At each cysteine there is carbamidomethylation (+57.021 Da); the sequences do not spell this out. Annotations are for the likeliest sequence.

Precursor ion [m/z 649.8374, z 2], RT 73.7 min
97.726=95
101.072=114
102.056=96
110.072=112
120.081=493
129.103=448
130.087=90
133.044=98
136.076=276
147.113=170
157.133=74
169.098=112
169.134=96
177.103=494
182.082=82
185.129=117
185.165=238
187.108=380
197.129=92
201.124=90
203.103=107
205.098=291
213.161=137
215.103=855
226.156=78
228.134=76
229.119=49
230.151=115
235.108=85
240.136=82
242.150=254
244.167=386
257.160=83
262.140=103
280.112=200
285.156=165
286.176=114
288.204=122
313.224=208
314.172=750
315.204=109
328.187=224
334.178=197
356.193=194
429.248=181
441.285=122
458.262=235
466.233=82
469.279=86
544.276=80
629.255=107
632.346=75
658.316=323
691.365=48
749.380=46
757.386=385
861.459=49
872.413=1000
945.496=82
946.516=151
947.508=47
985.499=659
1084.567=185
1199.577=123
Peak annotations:
147.113,y1 +K
244.167,y2 +P
315.204,y3 +A
429.248,y4 +N
544.276,y5 +D
658.316,y6 +N
757.386,y7 +V
872.413,y8 +D
985.499,y9 +L
1084.567,y10 +V
215.103,b2 +VD
314.172,b3 +V
129.103,y1-H2O
130.087,y1-NH3
226.156,y2-H2O
187.108,a2
286.176,a3
169.098,int AP
185.165,int VL-CO
201.124,int LD-CO
213.161,int VL
229.119,int LD
328.187,int DVL
Suggested sequence: VDVLDVNDNAPK (prob. 0.99)
Modifications: none; Elemental formula: C55H91N15O21; Precursor error: +6.8 ppm; Matched intensity: 55%; Backbone bonds with an ion: 10 of 11; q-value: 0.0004; Peptide ends: one end was not made by the enzyme; Order not fixed by the main ion series: V1-D2

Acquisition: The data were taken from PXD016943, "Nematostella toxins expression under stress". Sampled organism(s): Nematostella vectensis. Conditions of this sample: material: whole polyps (3 females pooled); strain: North Carolina population; treatment: control (20 °C, normal conditions). The peptides result from digestion with trypsin. The instrument was Q Exactive, and the fragmentation method was HCD.